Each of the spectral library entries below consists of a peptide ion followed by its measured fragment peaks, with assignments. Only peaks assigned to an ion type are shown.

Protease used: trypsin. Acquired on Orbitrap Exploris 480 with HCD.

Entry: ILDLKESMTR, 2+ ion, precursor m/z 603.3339
<peaks>
102.056(143) = immonium E
104.053(134) = immonium M
175.120(422) = y1
199.182(463) = a2
227.177(217) = b2
342.205(532) = b3
432.735(331) = y7^2+
490.249(381) = y8^2+
494.241(288) = y4
546.793(675) = y9^2+
594.331(275) = p-H2O^2+
594.817(160) = p-NH3^2+
623.287(656) = y5
751.391(769) = y6
864.471(238) = y7
979.495(1000) = y8
1092.574(126) = y9
</peaks>
ID confidence: 99%

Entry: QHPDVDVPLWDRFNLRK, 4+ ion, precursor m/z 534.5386
<peaks>
110.072(39) = immonium H
120.082(59) = immonium F
129.103(59) = y1-H2O
147.114(40) = y1
159.093(27) = immonium W
183.150(148) = int(PL-CO)
211.146(46) = int(PL)
213.090(29) = int(PD)
248.116(94) = b2-H2O
249.099(109) = b2-NH3
266.125(99) = b2
312.158(22) = int(PDV)
346.658(75) = b6^2+
417.262(61) = y6^2+
427.185(168) = int(PDVD)
448.925(288) = y10^3+
461.181(29) = b4-NH3
474.776(44) = y7^2+
478.208(33) = b4
559.299(49) = y8-NH3^2+
567.814(452) = y8^2+
577.284(32) = b5
615.852(19) = y9-NH3^2+
624.358(356) = y9^2+
663.884(39) = y10-H2O^2+
664.375(129) = y10-NH3^2+
672.884(1000) = y10^2+
675.281(290) = b6-NH3
692.306(240) = b6
722.420(58) = y11^2+
763.374(27) = a7
773.364(25) = b7-H2O
774.348(38) = b7-NH3
779.943(40) = y12^2+
791.376(121) = b7
829.461(23) = y13^2+
</peaks>
ID confidence: 99%

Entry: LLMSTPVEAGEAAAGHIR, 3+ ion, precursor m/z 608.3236
<peaks>
102.055(160) = immonium E
104.054(298) = immonium M
110.072(169) = immonium H
175.120(347) = y1
199.182(1000) = a2
227.176(762) = b2
343.161(191) = int(EAAA)
482.281(178) = y4
553.321(237) = y5
602.641(260) = p-NH3^3+
624.356(387) = y6
639.343(985) = y13^2+
695.391(277) = y7
881.465(489) = y9
952.507(431) = y10
1064.527(197) = y11-NH3
1081.541(404) = y11
</peaks>
ID confidence: 99%